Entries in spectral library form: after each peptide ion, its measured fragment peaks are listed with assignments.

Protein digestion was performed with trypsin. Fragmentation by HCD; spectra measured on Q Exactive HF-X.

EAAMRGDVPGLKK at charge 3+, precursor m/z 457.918
101.072  3 | 102.055  7 (a1)
104.053  2 (imm(M)) | 110.072  7
112.087  3 (imm(R-17)) | 115.087  3
119.050  3 | 120.081  10
129.103  43 (y1-18) | 130.087  6 (y1-17)
131.082  3 | 136.076  100
139.087  3 | 143.118  3
147.044  4 | 147.113  10 (y1)
155.082  13 | 157.134  3
158.093  5 | 159.077  4
173.093  7 (a2) | 175.119  28
183.076  6 (b2-18) | 185.130  2
185.166  4 | 197.129  3
198.126  2 | 201.087  3 (b2)
208.109  3 | 212.041  3
219.113  18 | 226.119  3
229.155  3 | 230.082  57
242.187  2 | 246.156  6
247.059  6 | 247.107  14
250.119  4 | 257.162  3
262.682  4 | 266.122  3
268.166  7 (int(PGL)) | 271.687  24 (y5^2)
275.208  6 (y2) | 283.145  3
294.082  3 | 294.152  2
309.156  4 | 311.106  16
313.105  5 | 329.156  8 (int(RGD))
334.728  3 | 343.186  5
343.686  11 | 351.718  3
357.185  3 | 367.175  2
374.215  19 | 375.685  5
396.260  5 (int(PGLK)) | 400.742  4
401.236  3 | 414.271  4
416.208  2 (int(AMRG)) | 416.707  5
424.715  5 | 425.218  37
440.225  4 | 445.315  9 (y4)
448.237  3 | 449.251  3
460.198  4 (int(MRGD)) | 485.296  2 (y9^2)
489.242  20 | 504.350  3
531.238  4 | 537.278  2
541.256  3 (b5-18) | 542.367  30 (y5)
550.818  3 (y10^2) | 586.337  11 (y11^2)
602.326  48 | 603.329  71
613.316  3 | 621.859  5 (y12^2)
622.351  3 | 633.323  3
672.342  3 | 685.360  8
686.365  15 | 688.372  8
713.303  47 (b7-18) | 731.321  3 (b7)
749.356  5 | 750.364  15
786.413  3 | 809.414  3
812.372  9 (b8-18) | 868.325  3
Confidence: 99%

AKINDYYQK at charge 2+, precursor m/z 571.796
84.045  4 (imm(Q-17)) | 84.082  19 (imm(K-17))
86.097  10 (imm(L/I)) | 87.056  2 (imm(N))
101.072  5 (imm(Q)) | 101.108  2 (imm(K))
102.055  3 | 110.072  6
112.088  2 | 115.087  2
120.081  9 | 123.989  2
129.103  100 (y1-18) | 130.087  7 (y1-17)
131.082  13 | 134.993  2
136.076  16 (imm(Y)) | 141.066  2
147.113  15 (y1) | 155.118  2
157.110  2 | 158.092  2
159.077  13 | 162.059  4
171.113  3 | 173.092  2
173.129  3 | 175.119  14
178.053  11 | 183.113  3 (b2-17)
183.150  5 | 184.171  2
187.072  2 | 200.140  19 (b2)
201.088  2 | 201.123  2
210.026  19 | 213.088  2
224.041  11 | 226.119  2
230.078  2 | 240.134  4
244.095  2 | 244.166  2
251.104  2 | 251.154  2
257.161  3 (y2-18) | 258.143  8 (y2-17)
267.115  3 | 270.180  3
275.172  6 (y2) | 288.120  2
289.133  2 | 292.130  2
295.213  2 (b3-18) | 302.268  5
306.159  10 | 310.179  2
313.224  5 (b3) | 314.135  2
315.202  2 | 324.147  3
359.197  2 | 361.161  2
365.193  2 | 374.199  2
385.194  6 | 393.142  3 (int(NDY))
414.215  2 | 414.996  2
438.236  7 (y3) | 466.243  8
474.223  2 | 490.207  2
504.267  5 | 532.263  5
536.276  8 (y8^2) | 540.186  2
542.291  3 (b5) | 543.280  2
549.290  6 | 554.268  2
555.327  2 | 556.205  2 (int(NDYY))
562.782  3 (precursor-18^2) | 601.296  5 (y4)
660.355  2 | 705.349  2 (b6)
716.325  3 (y5) | 718.834  4
735.830  3 | 786.378  2
819.402  2 | 830.369  12 (y6)
847.380  2 | 926.423  2 (y7-17)
931.468  3 | 943.453  16 (y7)
965.277  2 | 984.273  2
Confidence: 99%